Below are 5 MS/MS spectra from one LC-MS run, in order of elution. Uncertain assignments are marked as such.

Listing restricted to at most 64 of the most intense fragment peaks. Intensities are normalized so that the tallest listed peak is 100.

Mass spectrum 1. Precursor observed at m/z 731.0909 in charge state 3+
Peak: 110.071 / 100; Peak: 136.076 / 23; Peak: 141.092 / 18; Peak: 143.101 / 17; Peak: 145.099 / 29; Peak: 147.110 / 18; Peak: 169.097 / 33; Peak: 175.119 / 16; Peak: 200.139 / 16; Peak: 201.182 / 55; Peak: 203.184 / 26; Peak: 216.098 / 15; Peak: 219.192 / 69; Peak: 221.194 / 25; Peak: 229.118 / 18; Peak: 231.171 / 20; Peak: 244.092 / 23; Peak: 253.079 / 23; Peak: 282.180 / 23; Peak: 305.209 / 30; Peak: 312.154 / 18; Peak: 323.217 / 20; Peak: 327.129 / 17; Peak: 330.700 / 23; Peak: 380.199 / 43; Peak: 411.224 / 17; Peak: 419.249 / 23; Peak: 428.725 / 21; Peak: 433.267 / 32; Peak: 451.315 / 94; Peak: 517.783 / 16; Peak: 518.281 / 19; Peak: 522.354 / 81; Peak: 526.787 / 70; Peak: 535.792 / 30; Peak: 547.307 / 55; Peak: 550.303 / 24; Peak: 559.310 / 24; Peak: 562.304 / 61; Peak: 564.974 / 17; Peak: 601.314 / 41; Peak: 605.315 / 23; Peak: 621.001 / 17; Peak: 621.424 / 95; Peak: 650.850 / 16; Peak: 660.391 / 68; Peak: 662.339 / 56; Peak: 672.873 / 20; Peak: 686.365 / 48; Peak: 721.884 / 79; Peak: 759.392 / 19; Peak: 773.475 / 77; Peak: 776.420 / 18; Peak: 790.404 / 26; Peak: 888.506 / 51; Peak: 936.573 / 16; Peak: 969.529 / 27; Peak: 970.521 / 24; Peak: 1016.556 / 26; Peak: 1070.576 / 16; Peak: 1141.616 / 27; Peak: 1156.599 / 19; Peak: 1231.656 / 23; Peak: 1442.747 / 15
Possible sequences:
1) [iTRAQ8plex]-QGDGPPLTALDTVVAK[iTRAQ8plex] selected as M+1: 99%
Chemical formula: C83[13C]14H164N24[15N]2O30 | Explained intensity: 23% | Backbone bonds with an ion: 11 of 15 | Organism: Penaeus vannamei | Neutral mass: 2190.251 Da (M+1 peak)
Identified fragments:
Peak: 110.071 / 100 ?; Peak: 136.076 / 23 ?; Peak: 141.092 / 18 ?; Peak: 143.101 / 17 ?; Peak: 145.099 / 29 ?; Peak: 147.110 / 18 ?; Peak: 169.097 / 33 ?; Peak: 175.119 / 16 ?; Peak: 200.139 / 16 ?; Peak: 201.182 / 55 ?; Peak: 203.184 / 26 ?; Peak: 216.098 / 15 ?; Peak: 219.192 / 69 ?; Peak: 221.194 / 25 ?; Peak: 229.118 / 18 ?; Peak: 231.171 / 20 ?; Peak: 244.092 / 23 ?; Peak: 253.079 / 23 ?; Peak: 282.180 / 23 ?; Peak: 305.209 / 30 ?; Peak: 312.154 / 18 ?; Peak: 323.217 / 20 ?; Peak: 327.129 / 17 internal GDGP; Peak: 330.700 / 23 ?; Peak: 380.199 / 43 ?; Peak: 411.224 / 17 ?; Peak: 419.249 / 23 ?; Peak: 428.725 / 21 ?; Peak: 433.267 / 32 b1; Peak: 451.315 / 94 y1; Peak: 517.783 / 16 ?; Peak: 518.281 / 19 ?; Peak: 522.354 / 81 y2; Peak: 526.787 / 70 ?; Peak: 535.792 / 30 ?; Peak: 547.307 / 55 ?; Peak: 550.303 / 24 ?; Peak: 559.310 / 24 ?; Peak: 562.304 / 61 ?; Peak: 564.974 / 17 ?; Peak: 601.314 / 41 ?; Peak: 605.315 / 23 b3; Peak: 621.001 / 17 ?; Peak: 621.424 / 95 y3; Peak: 650.850 / 16 ?; Peak: 660.391 / 68 ?; Peak: 662.339 / 56 b4; Peak: 672.873 / 20 ?; Peak: 686.365 / 48 ?; Peak: 721.884 / 79 ?; Peak: 759.392 / 19 b5; Peak: 773.475 / 77 ?; Peak: 776.420 / 18 ?; Peak: 790.404 / 26 ?; Peak: 888.506 / 51 ?; Peak: 936.573 / 16 y6; Peak: 969.529 / 27 b7; Peak: 970.521 / 24 ?; Peak: 1016.556 / 26 ?; Peak: 1070.576 / 16 b8; Peak: 1141.616 / 27 b9; Peak: 1156.599 / 19 ?; Peak: 1231.656 / 23 ?; Peak: 1442.747 / 15 ?

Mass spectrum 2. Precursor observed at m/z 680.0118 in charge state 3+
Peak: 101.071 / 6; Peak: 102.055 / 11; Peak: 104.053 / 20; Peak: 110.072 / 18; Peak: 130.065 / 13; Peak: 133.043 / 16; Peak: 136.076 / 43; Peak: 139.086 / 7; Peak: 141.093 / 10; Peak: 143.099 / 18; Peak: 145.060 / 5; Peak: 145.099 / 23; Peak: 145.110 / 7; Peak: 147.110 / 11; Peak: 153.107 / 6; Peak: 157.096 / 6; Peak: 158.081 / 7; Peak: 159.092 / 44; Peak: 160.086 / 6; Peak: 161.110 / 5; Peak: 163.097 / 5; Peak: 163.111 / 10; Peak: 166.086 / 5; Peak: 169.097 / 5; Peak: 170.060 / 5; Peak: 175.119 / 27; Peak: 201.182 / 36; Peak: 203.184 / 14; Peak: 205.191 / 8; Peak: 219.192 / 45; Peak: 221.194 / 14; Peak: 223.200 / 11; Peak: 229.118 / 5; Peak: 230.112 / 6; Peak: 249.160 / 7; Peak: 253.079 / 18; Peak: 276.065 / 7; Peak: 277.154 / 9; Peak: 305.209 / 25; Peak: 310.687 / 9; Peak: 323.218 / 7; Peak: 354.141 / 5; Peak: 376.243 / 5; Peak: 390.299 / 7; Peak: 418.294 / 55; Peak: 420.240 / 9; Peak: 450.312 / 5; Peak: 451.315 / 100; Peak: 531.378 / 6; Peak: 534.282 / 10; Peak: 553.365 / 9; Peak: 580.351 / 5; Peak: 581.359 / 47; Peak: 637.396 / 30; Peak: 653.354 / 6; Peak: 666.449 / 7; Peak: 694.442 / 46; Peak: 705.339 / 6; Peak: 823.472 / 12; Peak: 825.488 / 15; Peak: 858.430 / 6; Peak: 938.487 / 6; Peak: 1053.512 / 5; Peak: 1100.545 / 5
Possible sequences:
1) [iTRAQ8plex]-LYLMC[Carbamidomethyl]DN[Deamidated]GEWK[iTRAQ8plex]: 90%
Chemical formula: C77[13C]14H140N20[15N]2O26S2 | Mass error: -1.2 ppm | Explained intensity: 53% | Backbone bonds with an ion: 9 of 10 | Organism: Penaeus vannamei | Neutral mass: 2037.014 Da
Identified fragments:
Peak: 101.071 / 6 ?; Peak: 102.055 / 11 immonium E; Peak: 104.053 / 20 immonium M; Peak: 110.072 / 18 ?; Peak: 130.065 / 13 ?; Peak: 133.043 / 16 immonium C(cam); Peak: 136.076 / 43 immonium Y; Peak: 139.086 / 7 ?; Peak: 141.093 / 10 ?; Peak: 143.099 / 18 ?; Peak: 145.060 / 5 ?; Peak: 145.099 / 23 ?; Peak: 145.110 / 7 ?; Peak: 147.110 / 11 ?; Peak: 153.107 / 6 ?; Peak: 157.096 / 6 ?; Peak: 158.081 / 7 ?; Peak: 159.092 / 44 immonium W; Peak: 160.086 / 6 ?; Peak: 161.110 / 5 ?; Peak: 163.097 / 5 ?; Peak: 163.111 / 10 ?; Peak: 166.086 / 5 ?; Peak: 169.097 / 5 ?; Peak: 170.060 / 5 ?; Peak: 175.119 / 27 ?; Peak: 201.182 / 36 ?; Peak: 203.184 / 14 ?; Peak: 205.191 / 8 ?; Peak: 219.192 / 45 ?; Peak: 221.194 / 14 ?; Peak: 223.200 / 11 ?; Peak: 229.118 / 5 ?; Peak: 230.112 / 6 ?; Peak: 249.160 / 7 internal YL-CO; Peak: 253.079 / 18 ?; Peak: 276.065 / 7 internal C[Carbamidomethyl]D; Peak: 277.154 / 9 internal YL; Peak: 305.209 / 25 ?; Peak: 310.687 / 9 y2-NH3^2; Peak: 323.218 / 7 ?; Peak: 354.141 / 5 ?; Peak: 376.243 / 5 ?; Peak: 390.299 / 7 a1; Peak: 418.294 / 55 b1; Peak: 420.240 / 9 ?; Peak: 450.312 / 5 ?; Peak: 451.315 / 100 y1; Peak: 531.378 / 6 ?; Peak: 534.282 / 10 ?; Peak: 553.365 / 9 a2; Peak: 580.351 / 5 ?; Peak: 581.359 / 47 b2; Peak: 637.396 / 30 y2; Peak: 653.354 / 6 ?; Peak: 666.449 / 7 a3; Peak: 694.442 / 46 b3; Peak: 705.339 / 6 ?; Peak: 823.472 / 12 y4; Peak: 825.488 / 15 b4; Peak: 858.430 / 6 ?; Peak: 938.487 / 6 y5; Peak: 1053.512 / 5 y6; Peak: 1100.545 / 5 b6

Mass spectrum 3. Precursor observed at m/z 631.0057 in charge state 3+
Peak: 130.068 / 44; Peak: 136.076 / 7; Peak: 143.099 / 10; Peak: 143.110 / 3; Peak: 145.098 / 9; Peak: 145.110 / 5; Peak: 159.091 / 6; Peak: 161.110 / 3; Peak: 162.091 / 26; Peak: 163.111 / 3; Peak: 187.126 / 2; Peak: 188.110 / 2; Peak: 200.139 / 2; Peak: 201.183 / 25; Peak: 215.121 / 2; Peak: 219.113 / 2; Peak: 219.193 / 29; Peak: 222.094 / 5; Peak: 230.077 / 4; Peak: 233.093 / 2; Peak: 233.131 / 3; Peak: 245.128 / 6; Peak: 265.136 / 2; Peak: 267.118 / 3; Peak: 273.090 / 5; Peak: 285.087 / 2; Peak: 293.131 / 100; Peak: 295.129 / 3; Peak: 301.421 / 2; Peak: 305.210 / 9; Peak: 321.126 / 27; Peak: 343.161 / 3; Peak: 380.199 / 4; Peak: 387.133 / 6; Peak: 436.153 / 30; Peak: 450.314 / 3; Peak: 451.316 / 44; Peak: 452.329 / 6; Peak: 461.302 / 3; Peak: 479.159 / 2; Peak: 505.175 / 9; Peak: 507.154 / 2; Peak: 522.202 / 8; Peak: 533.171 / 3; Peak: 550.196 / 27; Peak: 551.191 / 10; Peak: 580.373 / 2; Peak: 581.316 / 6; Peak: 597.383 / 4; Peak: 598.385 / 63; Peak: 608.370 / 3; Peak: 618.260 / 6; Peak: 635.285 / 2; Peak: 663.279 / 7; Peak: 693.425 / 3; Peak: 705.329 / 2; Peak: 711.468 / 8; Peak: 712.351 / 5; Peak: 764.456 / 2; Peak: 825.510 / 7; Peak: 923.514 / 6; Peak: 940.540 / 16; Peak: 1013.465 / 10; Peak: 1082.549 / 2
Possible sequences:
1) [iTRAQ8plex]-FEMWDIANQK[iTRAQ8plex] selected as M+1: 65%
Neutral mass: 1889.995 Da (M+1 peak)
Identified fragments:
Peak: 130.068 / 44 ?; Peak: 136.076 / 7 ?; Peak: 143.099 / 10 ?; Peak: 143.110 / 3 ?; Peak: 145.098 / 9 ?; Peak: 145.110 / 5 ?; Peak: 159.091 / 6 immonium W; Peak: 161.110 / 3 ?; Peak: 162.091 / 26 ?; Peak: 163.111 / 3 ?; Peak: 187.126 / 2 ?; Peak: 188.110 / 2 ?; Peak: 200.139 / 2 ?; Peak: 201.183 / 25 ?; Peak: 215.121 / 2 ?; Peak: 219.113 / 2 ?; Peak: 219.193 / 29 ?; Peak: 222.094 / 5 ?; Peak: 230.077 / 4 ?; Peak: 233.093 / 2 ?; Peak: 233.131 / 3 ?; Peak: 245.128 / 6 ?; Peak: 265.136 / 2 ?; Peak: 267.118 / 3 ?; Peak: 273.090 / 5 ?; Peak: 285.087 / 2 ?; Peak: 293.131 / 100 ?; Peak: 295.129 / 3 ?; Peak: 301.421 / 2 ?; Peak: 305.210 / 9 intact tag; Peak: 321.126 / 27 ?; Peak: 343.161 / 3 ?; Peak: 380.199 / 4 ?; Peak: 387.133 / 6 ?; Peak: 436.153 / 30 ?; Peak: 450.314 / 3 ?; Peak: 451.316 / 44 y1; Peak: 452.329 / 6 ?; Peak: 461.302 / 3 ?; Peak: 479.159 / 2 ?; Peak: 505.175 / 9 ?; Peak: 507.154 / 2 ?; Peak: 522.202 / 8 ?; Peak: 533.171 / 3 ?; Peak: 550.196 / 27 ?; Peak: 551.191 / 10 ?; Peak: 580.373 / 2 ?; Peak: 581.316 / 6 b2; Peak: 597.383 / 4 ?; Peak: 598.385 / 63 ?; Peak: 608.370 / 3 ?; Peak: 618.260 / 6 ?; Peak: 635.285 / 2 ?; Peak: 663.279 / 7 ?; Peak: 693.425 / 3 y3; Peak: 705.329 / 2 ?; Peak: 711.468 / 8 ?; Peak: 712.351 / 5 b3; Peak: 764.456 / 2 y4; Peak: 825.510 / 7 ?; Peak: 923.514 / 6 ?; Peak: 940.540 / 16 ?; Peak: 1013.465 / 10 b5; Peak: 1082.549 / 2 ?

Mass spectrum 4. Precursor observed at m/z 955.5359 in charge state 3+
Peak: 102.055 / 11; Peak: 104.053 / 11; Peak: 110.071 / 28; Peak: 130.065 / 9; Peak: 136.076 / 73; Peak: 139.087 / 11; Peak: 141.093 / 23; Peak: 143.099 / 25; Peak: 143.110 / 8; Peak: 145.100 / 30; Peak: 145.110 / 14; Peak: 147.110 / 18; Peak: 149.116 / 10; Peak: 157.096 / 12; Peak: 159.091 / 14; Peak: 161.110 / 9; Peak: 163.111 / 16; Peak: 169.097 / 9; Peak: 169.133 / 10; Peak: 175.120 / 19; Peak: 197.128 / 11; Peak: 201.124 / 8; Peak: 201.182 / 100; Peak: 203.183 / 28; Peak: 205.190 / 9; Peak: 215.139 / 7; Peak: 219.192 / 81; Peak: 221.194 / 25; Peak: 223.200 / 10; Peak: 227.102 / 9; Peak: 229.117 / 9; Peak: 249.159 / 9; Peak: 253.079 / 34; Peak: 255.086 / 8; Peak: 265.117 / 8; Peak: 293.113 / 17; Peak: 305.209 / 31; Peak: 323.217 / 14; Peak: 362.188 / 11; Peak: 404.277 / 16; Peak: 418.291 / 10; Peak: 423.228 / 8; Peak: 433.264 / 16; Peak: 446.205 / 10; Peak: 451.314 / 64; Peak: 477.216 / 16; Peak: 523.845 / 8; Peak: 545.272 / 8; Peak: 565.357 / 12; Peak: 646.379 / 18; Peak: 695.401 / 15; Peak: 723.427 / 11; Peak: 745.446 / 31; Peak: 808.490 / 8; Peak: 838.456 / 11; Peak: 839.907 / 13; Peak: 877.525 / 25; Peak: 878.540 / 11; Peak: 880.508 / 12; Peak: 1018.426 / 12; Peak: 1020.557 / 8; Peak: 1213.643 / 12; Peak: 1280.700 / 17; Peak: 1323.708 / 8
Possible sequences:
1) FK[iTRAQ8plex]DIFEEIYEAEYK[iTRAQ8plex]K[iTRAQ8plex]: 65%
Neutral mass: 2863.586 Da
Identified fragments:
Peak: 102.055 / 11 immonium E; Peak: 104.053 / 11 ?; Peak: 110.071 / 28 ?; Peak: 130.065 / 9 ?; Peak: 136.076 / 73 immonium Y; Peak: 139.087 / 11 ?; Peak: 141.093 / 23 ?; Peak: 143.099 / 25 ?; Peak: 143.110 / 8 ?; Peak: 145.100 / 30 ?; Peak: 145.110 / 14 ?; Peak: 147.110 / 18 ?; Peak: 149.116 / 10 ?; Peak: 157.096 / 12 ?; Peak: 159.091 / 14 ?; Peak: 161.110 / 9 ?; Peak: 163.111 / 16 ?; Peak: 169.097 / 9 ?; Peak: 169.133 / 10 ?; Peak: 175.120 / 19 ?; Peak: 197.128 / 11 ?; Peak: 201.124 / 8 ?; Peak: 201.182 / 100 ?; Peak: 203.183 / 28 ?; Peak: 205.190 / 9 ?; Peak: 215.139 / 7 ?; Peak: 219.192 / 81 ?; Peak: 221.194 / 25 ?; Peak: 223.200 / 10 ?; Peak: 227.102 / 9 ?; Peak: 229.117 / 9 ?; Peak: 249.159 / 9 ?; Peak: 253.079 / 34 ?; Peak: 255.086 / 8 ?; Peak: 265.117 / 8 ?; Peak: 293.113 / 17 ?; Peak: 305.209 / 31 ?; Peak: 323.217 / 14 ?; Peak: 362.188 / 11 ?; Peak: 404.277 / 16 ?; Peak: 418.291 / 10 ?; Peak: 423.228 / 8 ?; Peak: 433.264 / 16 ?; Peak: 446.205 / 10 ?; Peak: 451.314 / 64 y1; Peak: 477.216 / 16 ?; Peak: 523.845 / 8 y3^2; Peak: 545.272 / 8 ?; Peak: 565.357 / 12 ?; Peak: 646.379 / 18 ?; Peak: 695.401 / 15 b3; Peak: 723.427 / 11 ?; Peak: 745.446 / 31 ?; Peak: 808.490 / 8 b4; Peak: 838.456 / 11 ?; Peak: 839.907 / 13 ?; Peak: 877.525 / 25 ?; Peak: 878.540 / 11 ?; Peak: 880.508 / 12 ?; Peak: 1018.426 / 12 ?; Peak: 1020.557 / 8 ?; Peak: 1213.643 / 12 b7; Peak: 1280.700 / 17 ?; Peak: 1323.708 / 8 ?

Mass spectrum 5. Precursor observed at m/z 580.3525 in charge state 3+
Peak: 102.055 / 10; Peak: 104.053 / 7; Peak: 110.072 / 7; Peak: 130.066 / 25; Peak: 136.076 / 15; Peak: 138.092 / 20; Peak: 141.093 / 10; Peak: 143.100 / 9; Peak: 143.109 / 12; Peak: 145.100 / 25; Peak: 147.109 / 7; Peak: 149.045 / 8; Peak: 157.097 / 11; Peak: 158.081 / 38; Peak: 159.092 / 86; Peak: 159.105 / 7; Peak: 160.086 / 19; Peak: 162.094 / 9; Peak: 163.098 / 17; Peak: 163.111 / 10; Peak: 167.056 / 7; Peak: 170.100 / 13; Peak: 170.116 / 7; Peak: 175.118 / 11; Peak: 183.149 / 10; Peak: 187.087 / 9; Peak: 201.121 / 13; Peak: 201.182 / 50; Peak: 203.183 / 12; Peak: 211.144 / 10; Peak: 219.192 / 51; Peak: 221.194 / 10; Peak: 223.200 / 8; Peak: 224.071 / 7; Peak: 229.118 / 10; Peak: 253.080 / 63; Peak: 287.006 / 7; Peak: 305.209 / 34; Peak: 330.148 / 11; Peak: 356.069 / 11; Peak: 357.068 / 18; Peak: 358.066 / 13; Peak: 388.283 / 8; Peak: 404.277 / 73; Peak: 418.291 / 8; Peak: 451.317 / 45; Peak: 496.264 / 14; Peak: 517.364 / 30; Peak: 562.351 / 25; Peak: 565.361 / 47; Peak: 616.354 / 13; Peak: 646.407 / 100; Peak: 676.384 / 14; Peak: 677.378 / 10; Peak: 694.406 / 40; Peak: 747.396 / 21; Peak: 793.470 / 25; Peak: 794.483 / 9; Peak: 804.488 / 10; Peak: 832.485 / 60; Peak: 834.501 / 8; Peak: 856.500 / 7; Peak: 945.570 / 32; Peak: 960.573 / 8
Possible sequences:
1) [iTRAQ8plex]-VLEWLVENK[iTRAQ8plex] selected as M+1: 99%
Chemical formula: C67[13C]14H132N18[15N]2O21 | Explained intensity: 44% | Backbone bonds with an ion: 8 of 8 | Organism: Penaeus vannamei | Neutral mass: 1738.036 Da (M+1 peak)
Identified fragments:
Peak: 102.055 / 10 immonium E; Peak: 104.053 / 7 ?; Peak: 110.072 / 7 ?; Peak: 130.066 / 25 ?; Peak: 136.076 / 15 ?; Peak: 138.092 / 20 ?; Peak: 141.093 / 10 ?; Peak: 143.100 / 9 ?; Peak: 143.109 / 12 ?; Peak: 145.100 / 25 ?; Peak: 147.109 / 7 ?; Peak: 149.045 / 8 ?; Peak: 157.097 / 11 ?; Peak: 158.081 / 38 ?; Peak: 159.092 / 86 immonium W; Peak: 159.105 / 7 ?; Peak: 160.086 / 19 ?; Peak: 162.094 / 9 ?; Peak: 163.098 / 17 ?; Peak: 163.111 / 10 ?; Peak: 167.056 / 7 ?; Peak: 170.100 / 13 ?; Peak: 170.116 / 7 ?; Peak: 175.118 / 11 ?; Peak: 183.149 / 10 ?; Peak: 187.087 / 9 ?; Peak: 201.121 / 13 internal VE-CO; Peak: 201.182 / 50 ?; Peak: 203.183 / 12 ?; Peak: 211.144 / 10 ?; Peak: 219.192 / 51 ?; Peak: 221.194 / 10 ?; Peak: 223.200 / 8 ?; Peak: 224.071 / 7 ?; Peak: 229.118 / 10 internal VE; Peak: 253.080 / 63 ?; Peak: 287.006 / 7 ?; Peak: 305.209 / 34 ?; Peak: 330.148 / 11 ?; Peak: 356.069 / 11 ?; Peak: 357.068 / 18 ?; Peak: 358.066 / 13 ?; Peak: 388.283 / 8 ?; Peak: 404.277 / 73 b1; Peak: 418.291 / 8 ?; Peak: 451.317 / 45 y1; Peak: 496.264 / 14 ?; Peak: 517.364 / 30 b2; Peak: 562.351 / 25 ?; Peak: 565.361 / 47 y2; Peak: 616.354 / 13 ?; Peak: 646.407 / 100 b3; Peak: 676.384 / 14 ?; Peak: 677.378 / 10 y3-NH3; Peak: 694.406 / 40 y3; Peak: 747.396 / 21 ?; Peak: 793.470 / 25 y4; Peak: 794.483 / 9 ?; Peak: 804.488 / 10 a4; Peak: 832.485 / 60 b4; Peak: 834.501 / 8 ?; Peak: 856.500 / 7 ?; Peak: 945.570 / 32 b5; Peak: 960.573 / 8 ?

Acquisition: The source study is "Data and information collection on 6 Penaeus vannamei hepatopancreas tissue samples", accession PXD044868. Species sampled: Penaeus vannamei. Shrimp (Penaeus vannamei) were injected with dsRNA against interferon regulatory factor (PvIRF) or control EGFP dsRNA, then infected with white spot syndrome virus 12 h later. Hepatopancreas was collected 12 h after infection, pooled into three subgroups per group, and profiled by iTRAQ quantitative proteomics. Proteolysis: trypsin. What were the spectra measured on? Q Exactive HF.